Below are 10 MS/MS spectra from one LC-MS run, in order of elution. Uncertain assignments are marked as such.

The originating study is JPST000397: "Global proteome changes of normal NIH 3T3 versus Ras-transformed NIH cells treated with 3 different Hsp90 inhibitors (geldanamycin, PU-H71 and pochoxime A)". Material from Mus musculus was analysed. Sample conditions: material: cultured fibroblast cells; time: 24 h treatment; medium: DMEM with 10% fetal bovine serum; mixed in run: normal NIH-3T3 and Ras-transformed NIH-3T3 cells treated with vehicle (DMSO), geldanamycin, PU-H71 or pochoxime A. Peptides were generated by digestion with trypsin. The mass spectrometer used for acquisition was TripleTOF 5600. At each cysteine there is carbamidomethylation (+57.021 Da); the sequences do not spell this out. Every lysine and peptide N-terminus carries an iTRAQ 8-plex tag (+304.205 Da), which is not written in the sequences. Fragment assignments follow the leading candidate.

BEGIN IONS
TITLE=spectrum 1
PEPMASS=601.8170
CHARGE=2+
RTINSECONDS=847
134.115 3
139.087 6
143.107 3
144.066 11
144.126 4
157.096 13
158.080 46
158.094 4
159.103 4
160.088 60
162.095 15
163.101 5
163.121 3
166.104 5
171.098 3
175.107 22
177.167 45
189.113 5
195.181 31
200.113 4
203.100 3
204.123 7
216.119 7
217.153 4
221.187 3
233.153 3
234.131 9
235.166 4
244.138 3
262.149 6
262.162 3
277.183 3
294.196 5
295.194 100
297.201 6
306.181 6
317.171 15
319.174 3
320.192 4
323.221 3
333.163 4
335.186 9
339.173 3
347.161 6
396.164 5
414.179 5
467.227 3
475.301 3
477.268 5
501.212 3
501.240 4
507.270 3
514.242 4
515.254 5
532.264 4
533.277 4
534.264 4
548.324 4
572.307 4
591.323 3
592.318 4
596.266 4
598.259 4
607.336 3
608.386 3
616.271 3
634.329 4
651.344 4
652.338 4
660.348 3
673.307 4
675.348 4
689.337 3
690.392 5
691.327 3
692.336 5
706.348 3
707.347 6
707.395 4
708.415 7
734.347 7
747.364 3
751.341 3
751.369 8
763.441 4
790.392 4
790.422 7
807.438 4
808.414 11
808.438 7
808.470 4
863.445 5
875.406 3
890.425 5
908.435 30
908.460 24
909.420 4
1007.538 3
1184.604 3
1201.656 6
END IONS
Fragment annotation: -
Best match: no confident match

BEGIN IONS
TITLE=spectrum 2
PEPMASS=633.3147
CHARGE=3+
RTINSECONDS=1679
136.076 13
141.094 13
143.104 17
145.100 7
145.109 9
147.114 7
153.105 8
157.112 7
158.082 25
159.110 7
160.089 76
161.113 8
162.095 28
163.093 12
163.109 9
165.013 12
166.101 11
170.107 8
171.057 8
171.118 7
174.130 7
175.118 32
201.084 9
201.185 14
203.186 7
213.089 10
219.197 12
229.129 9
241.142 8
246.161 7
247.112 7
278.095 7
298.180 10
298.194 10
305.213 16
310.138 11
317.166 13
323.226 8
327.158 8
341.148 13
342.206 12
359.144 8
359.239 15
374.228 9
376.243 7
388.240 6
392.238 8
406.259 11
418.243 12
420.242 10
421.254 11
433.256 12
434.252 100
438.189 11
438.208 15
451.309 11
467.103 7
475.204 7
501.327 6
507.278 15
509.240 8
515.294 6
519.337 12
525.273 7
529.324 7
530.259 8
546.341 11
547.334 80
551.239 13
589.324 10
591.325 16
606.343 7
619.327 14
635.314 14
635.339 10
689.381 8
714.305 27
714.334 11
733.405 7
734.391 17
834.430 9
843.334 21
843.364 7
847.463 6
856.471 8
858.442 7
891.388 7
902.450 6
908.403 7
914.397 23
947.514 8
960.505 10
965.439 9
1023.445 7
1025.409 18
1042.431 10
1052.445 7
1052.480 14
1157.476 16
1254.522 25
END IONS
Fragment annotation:
175.118 y1
305.213 intact tag
392.238 b1
421.254 y3
606.343 a3
733.405 b4
891.388 y7-NH3
908.403 y7
965.439 y8
1052.480 y9
Best match: SNQVLSGNEEDFVR (probable, 90%)
Precursor error: -13.8 ppm
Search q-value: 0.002

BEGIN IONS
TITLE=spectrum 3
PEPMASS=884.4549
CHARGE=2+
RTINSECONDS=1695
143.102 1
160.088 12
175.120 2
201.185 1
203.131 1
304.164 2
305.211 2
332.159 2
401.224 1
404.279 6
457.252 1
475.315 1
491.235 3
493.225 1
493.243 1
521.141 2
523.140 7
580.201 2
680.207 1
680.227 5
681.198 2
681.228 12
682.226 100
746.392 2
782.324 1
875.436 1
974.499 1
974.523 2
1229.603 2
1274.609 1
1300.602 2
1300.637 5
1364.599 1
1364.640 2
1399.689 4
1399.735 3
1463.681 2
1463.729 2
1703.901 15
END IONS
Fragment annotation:
175.120 y1
304.164 y2
305.211 intact tag
404.279 b1
475.315 b2
746.392 y6
875.436 y7
974.523 y8
1229.603 y11-CH4SO
1300.637 y12-CH4SO
1364.640 y12
Best match: VAGM[+15.9949]DVELTVEER (probable, 90%)
Precursor error: -4.2 ppm
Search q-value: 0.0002

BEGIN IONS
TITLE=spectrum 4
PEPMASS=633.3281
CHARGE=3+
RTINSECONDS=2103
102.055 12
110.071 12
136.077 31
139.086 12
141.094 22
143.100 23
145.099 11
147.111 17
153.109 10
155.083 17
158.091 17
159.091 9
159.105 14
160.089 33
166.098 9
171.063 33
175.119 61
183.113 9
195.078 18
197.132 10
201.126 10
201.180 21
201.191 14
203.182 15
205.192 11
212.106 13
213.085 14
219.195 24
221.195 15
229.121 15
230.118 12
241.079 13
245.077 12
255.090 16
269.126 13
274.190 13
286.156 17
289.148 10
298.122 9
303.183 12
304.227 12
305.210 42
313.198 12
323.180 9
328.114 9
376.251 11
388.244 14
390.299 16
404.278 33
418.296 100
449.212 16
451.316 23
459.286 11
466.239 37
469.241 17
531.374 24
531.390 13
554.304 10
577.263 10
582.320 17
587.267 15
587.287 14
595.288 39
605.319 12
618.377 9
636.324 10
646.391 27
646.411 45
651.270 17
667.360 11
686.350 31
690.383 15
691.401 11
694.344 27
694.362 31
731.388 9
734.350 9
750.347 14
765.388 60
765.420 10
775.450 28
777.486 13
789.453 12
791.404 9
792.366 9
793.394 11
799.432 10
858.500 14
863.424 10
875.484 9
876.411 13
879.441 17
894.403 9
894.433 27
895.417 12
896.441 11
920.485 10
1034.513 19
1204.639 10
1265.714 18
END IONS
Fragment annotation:
102.055 imm(E)
136.077 imm(Y)
158.091 y1-NH3
175.119 y1
286.156 y2-NH3
303.183 y2
305.210 intact tag
390.299 a1
418.296 b1
449.212 y3-NH3
466.239 y3
531.374 b2
577.263 y4-H2O
595.288 y4
646.411 b3
694.344 y5
765.388 y6
775.450 b4
858.500 b5-H2O
876.411 y7-H2O
894.433 y7
1204.639 b8
Best match: ILDETQEAVEYQR (secure, 99%)
Precursor error: -5.8 ppm
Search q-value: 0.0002

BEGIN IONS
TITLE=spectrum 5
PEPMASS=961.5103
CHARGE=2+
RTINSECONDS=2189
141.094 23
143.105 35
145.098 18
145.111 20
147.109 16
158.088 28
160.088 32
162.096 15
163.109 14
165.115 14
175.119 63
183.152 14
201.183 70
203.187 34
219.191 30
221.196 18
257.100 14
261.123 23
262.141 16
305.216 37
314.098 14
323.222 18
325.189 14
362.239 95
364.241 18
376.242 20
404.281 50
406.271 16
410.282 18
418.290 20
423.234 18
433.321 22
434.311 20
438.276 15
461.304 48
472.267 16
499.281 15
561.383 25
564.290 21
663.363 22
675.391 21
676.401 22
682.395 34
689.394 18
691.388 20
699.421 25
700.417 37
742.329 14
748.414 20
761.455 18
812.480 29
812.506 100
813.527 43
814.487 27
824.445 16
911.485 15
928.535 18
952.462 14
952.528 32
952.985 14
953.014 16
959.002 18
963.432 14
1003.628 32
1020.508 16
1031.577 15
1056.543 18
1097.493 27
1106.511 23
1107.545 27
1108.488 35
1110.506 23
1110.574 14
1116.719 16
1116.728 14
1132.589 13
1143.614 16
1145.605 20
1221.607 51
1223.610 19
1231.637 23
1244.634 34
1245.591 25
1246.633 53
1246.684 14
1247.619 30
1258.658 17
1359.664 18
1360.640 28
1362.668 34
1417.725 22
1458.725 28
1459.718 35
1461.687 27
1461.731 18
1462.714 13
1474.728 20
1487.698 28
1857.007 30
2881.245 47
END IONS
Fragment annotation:
175.119 y1
305.216 intact tag
404.281 b1
691.388 b4
952.528 precursor-H2O++
953.014 precursor-NH3++
1031.577 b8-H2O
1132.589 y11
1231.637 y12
1417.725 y14
Best match: VTADVTSAVMGNPVTR (probable, 90%)
Precursor error: -9.6 ppm
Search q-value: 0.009

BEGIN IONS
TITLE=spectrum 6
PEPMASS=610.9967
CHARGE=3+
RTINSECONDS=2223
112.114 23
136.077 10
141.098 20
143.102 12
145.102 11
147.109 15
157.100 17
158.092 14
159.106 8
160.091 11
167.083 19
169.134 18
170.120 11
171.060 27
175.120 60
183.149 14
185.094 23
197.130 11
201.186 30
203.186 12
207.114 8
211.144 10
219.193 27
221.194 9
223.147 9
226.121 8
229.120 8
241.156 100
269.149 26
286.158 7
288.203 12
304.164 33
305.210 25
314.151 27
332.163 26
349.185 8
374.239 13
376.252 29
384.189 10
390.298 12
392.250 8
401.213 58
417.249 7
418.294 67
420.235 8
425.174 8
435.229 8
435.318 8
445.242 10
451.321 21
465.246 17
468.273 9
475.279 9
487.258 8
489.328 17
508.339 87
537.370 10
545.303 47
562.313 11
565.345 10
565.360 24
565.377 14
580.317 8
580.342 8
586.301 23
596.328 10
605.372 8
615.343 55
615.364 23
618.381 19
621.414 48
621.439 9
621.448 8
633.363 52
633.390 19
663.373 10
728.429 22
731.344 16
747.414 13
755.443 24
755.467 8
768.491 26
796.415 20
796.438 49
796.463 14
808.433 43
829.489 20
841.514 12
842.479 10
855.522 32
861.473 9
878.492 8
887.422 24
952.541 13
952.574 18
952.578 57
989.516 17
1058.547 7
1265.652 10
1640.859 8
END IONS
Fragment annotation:
158.092 y1-NH3
175.120 y1
332.163 y3-NH3
349.185 y3
390.298 a1
418.294 b1
537.370 a2
545.303 y5
565.360 b2
755.443 y7
842.479 y8
989.516 b6
1058.547 b7-H2O
Best match: LFPPDDSPLPVSSR (secure, 99%)
Precursor error: -8.0 ppm
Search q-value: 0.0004

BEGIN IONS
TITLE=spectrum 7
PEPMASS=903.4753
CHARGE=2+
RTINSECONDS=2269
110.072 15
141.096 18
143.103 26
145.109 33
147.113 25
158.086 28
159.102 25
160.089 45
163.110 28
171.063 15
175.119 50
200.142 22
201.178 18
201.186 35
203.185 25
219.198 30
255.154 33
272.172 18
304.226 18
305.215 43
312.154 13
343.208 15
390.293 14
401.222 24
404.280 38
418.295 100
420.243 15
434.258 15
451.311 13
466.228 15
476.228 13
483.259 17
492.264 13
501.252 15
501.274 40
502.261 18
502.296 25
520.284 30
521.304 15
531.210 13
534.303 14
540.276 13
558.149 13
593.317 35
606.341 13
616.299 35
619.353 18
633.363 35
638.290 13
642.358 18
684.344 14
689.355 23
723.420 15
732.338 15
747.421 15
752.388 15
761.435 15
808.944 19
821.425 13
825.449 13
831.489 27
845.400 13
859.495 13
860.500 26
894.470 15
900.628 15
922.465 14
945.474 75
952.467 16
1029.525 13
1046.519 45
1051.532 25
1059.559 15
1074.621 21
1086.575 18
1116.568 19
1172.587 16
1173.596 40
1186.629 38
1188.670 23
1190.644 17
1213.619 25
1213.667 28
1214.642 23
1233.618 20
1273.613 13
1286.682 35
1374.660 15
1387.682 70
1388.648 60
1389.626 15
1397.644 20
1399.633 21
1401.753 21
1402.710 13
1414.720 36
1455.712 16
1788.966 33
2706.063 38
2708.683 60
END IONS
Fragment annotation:
175.119 y1
305.215 intact tag
401.222 y3
593.317 b3
642.358 y5
821.425 b5
894.470 precursor-H2O++
952.467 b6
1051.532 b7
1213.667 y10
1414.720 y12
Best match: SSNPMMVLQLPER (probable, 90%)
Precursor error: -6.7 ppm
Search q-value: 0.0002

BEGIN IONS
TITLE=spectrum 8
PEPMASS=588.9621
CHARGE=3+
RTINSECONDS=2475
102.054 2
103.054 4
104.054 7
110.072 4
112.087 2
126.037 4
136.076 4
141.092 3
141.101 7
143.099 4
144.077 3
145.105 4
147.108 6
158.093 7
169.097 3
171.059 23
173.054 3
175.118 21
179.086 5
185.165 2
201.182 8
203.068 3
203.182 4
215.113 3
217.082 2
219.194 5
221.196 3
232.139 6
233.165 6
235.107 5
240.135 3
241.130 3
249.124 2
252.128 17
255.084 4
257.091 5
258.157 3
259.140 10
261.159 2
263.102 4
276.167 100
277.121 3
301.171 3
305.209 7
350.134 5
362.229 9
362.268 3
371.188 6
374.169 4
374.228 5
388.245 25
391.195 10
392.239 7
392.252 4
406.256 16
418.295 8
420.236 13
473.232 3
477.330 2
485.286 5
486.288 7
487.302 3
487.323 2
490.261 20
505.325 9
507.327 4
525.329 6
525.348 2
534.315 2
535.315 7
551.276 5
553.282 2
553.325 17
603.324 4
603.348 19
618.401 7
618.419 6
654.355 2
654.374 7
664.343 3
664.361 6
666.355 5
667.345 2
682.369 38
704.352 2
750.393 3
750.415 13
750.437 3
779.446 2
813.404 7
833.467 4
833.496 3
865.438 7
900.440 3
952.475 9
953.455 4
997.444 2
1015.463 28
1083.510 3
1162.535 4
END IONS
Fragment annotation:
102.054 imm(E)
104.054 imm(M)
112.087 imm(R-NH3)
158.093 y1-NH3
175.118 y1
217.082 internal DT
233.165 internal FI-CO
235.107 internal DF-CO
258.157 y2-H2O
259.140 y2-NH3
261.159 internal FI
263.102 internal DF
276.167 y2
305.209 intact tag
350.134 internal SDF
374.169 y3-NH3
391.195 y3
406.256 b1
473.232 y4-NH3
490.261 y4
525.329 a2
535.315 b2-H2O
553.325 b2
603.348 y5
654.374 a3
664.361 b3-H2O
682.369 b3
750.415 y6
813.404 b4
865.438 y7
900.440 b5
952.475 y8
997.444 b6-H2O
1015.463 b6
1083.510 y9
1162.535 b7
Best match: TFEMSDFIVDTR (secure, 99%)
Precursor error: -3.5 ppm
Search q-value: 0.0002

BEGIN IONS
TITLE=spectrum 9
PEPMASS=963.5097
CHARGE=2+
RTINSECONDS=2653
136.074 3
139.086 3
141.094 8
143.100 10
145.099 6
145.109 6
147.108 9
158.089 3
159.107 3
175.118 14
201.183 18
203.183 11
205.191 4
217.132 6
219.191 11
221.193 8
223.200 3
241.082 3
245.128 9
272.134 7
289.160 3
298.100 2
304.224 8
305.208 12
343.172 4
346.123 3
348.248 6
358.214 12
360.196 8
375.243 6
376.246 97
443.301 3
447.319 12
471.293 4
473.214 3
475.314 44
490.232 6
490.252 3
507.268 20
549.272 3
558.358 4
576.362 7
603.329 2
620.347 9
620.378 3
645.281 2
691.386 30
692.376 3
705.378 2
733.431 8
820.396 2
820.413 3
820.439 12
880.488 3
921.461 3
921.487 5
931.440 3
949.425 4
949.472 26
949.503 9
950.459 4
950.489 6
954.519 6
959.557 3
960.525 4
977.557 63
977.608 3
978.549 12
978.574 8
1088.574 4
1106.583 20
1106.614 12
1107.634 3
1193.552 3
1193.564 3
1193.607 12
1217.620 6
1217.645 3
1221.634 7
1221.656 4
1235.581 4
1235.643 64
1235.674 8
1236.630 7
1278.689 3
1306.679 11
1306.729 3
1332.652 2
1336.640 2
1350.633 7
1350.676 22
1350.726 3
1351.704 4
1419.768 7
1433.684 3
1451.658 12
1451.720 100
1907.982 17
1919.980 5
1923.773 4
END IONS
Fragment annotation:
158.089 y1-NH3
175.118 y1
217.132 internal PF-CO
245.128 internal PF
272.134 y2-NH3
289.160 y2
343.172 y3-NH3
346.123 internal TDE
348.248 a1
360.196 y3
376.246 b1
447.319 a2
471.293 internal PFLI
475.314 b2
490.232 y4-NH3
507.268 y4
558.358 b3-H2O
576.362 b3
603.329 y5-NH3
620.347 y5
691.386 b4
733.431 y6
820.439 b5
880.488 y7
949.472 b6
954.519 precursor-H2O++
960.525 y8-NH3
977.557 y8
1088.574 y9-H2O
1106.614 y9
1193.607 b8
1217.620 y10-H2O
1235.643 y10
1278.689 a9
1306.679 b9
1332.652 y11-H2O
1350.676 y11
1419.768 b10
1433.684 y12-H2O
1451.720 y12
Best match: AVTDEEPFLIFANR (secure, 99%)
Precursor error: -7.9 ppm
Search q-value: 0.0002

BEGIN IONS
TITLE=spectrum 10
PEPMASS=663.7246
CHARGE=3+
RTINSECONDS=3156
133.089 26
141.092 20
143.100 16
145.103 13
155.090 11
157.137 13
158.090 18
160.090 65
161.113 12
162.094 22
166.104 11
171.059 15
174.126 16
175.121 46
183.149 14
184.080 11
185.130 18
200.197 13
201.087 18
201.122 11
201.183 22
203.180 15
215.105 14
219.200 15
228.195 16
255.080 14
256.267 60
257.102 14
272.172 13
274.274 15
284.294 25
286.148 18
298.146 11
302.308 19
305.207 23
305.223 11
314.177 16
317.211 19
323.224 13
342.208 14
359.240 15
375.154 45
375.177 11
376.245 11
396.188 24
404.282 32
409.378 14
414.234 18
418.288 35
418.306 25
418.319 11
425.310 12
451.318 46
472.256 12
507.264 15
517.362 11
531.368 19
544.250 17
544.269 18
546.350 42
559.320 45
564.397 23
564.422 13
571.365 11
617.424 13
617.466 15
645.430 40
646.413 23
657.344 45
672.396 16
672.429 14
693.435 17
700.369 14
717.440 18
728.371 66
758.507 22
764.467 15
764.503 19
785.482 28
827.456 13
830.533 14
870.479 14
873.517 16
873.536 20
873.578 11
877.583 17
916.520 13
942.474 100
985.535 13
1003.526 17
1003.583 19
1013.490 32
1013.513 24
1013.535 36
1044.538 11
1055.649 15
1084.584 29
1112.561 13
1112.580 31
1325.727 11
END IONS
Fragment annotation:
158.090 y1-NH3
175.121 y1
342.208 y3-NH3
359.240 y3
546.350 b2
559.320 y5
617.424 a3
645.430 b3
672.396 y6
758.507 b4
785.482 y7
873.536 b5
916.520 y8
985.535 y9-H2O
1055.649 b7-H2O
Best match: IQVIDISMILAEAIR (probable, 95%)
Precursor error: -6.4 ppm
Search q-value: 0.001